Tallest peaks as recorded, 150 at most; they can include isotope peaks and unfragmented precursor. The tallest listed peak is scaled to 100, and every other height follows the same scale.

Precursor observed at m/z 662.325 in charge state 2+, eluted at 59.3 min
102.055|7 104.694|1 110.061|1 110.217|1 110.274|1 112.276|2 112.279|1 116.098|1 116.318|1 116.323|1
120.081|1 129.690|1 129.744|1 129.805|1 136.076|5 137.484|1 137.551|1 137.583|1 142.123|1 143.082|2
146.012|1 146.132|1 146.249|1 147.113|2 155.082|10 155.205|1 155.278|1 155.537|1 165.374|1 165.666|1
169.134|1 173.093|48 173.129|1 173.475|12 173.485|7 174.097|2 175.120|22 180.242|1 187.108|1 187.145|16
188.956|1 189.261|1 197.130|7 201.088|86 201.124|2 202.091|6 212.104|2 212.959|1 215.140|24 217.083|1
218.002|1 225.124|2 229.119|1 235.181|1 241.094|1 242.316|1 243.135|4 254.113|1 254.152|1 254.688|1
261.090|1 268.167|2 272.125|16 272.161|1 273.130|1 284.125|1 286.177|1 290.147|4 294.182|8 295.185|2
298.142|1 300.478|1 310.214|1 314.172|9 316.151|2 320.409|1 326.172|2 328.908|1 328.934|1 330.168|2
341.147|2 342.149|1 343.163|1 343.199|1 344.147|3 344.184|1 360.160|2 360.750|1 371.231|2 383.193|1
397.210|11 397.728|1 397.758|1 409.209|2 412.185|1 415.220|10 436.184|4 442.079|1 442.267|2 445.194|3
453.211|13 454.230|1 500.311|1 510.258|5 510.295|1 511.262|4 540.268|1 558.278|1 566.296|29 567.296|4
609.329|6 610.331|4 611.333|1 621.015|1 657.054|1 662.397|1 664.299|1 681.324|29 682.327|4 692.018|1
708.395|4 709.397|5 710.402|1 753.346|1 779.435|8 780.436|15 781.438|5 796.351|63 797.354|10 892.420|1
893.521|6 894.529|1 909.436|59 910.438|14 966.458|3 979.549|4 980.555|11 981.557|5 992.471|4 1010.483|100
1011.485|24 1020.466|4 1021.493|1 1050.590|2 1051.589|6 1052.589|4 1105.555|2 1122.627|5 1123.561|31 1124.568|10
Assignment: AEITLDDIYDR [near certain, 99%]
Modified residues: none
Molecular formula: C57H90N14O22
Intensity explained: 72%
Bond coverage: 9 of 10
Protein: Large ribosomal subunit protein uL15 (rplO, Q72CG1)
Residues: 90-100
Peak labels: immonium E (102.055) | immonium Y (136.076) | a2 (173.093) | y1 (175.120) | int(IT-CO) (187.145) | int(IT-H2O) (197.130) | b2 (201.088) | int(LD-CO) (201.124) | b2 M+1 (202.091) | int(IT) (215.140) | int(EI-H2O) (225.124) | int(LD) (229.119) | int(EI) (243.135) | a3 (286.177) | y2 (290.147) | b3 (314.172) | int(EIT-H2O) (326.172) | int(TLD) (330.168) | int(LDD) (344.147) | int(EIT) (344.184) | b4-H2O (397.210) | b4 (415.220) | y3-NH3 (436.184) | int(TLDD) (445.194) | y3 (453.211) | b5-H2O (510.295) | y4 (566.296) | y4 M+1 (567.296) | y5-NH3 (664.299) | y5 (681.324) | y5 M+1 (682.327) | y6 (796.351) | y6 M+1 (797.354) | y7 (909.436) | y7 M+1 (910.438) | y8-H2O (992.471) | y8 (1010.483) | y8 M+1 (1011.485) | y9-H2O (1105.555) | y9 (1123.561) | y9 M+1 (1124.568)
Probable second peptide in the scan: AEAASIAVVTDFK [z=2] - y1 (147.113) | b3 (272.125) | y2 (294.182) | b4 (343.163) | y3 (409.209) | y4 (510.258) | y5 (609.329) | y6 (708.395) | y7 (779.435) | y9 (979.549) | y10 (1050.590)

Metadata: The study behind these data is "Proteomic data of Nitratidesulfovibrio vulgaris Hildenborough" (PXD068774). The sample originates from Nitratidesulfovibrio vulgaris str. Hildenborough. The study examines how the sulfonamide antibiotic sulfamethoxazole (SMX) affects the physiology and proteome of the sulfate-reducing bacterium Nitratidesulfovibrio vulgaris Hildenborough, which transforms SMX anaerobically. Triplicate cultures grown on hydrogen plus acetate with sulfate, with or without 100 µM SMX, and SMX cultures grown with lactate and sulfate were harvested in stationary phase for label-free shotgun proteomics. Conditions of this sample: strain: Hildenborough DSM 644; material: whole cell pellet; treatment: no sulfamethoxazole; dose: 0 µM; medium: hydrogen, acetate, sulfate; time: day 31, late stationary phase; extract: tryptic digest of crude extract. The enzyme used for digestion was trypsin. Which instrument and fragmentation? Orbitrap Fusion and HCD.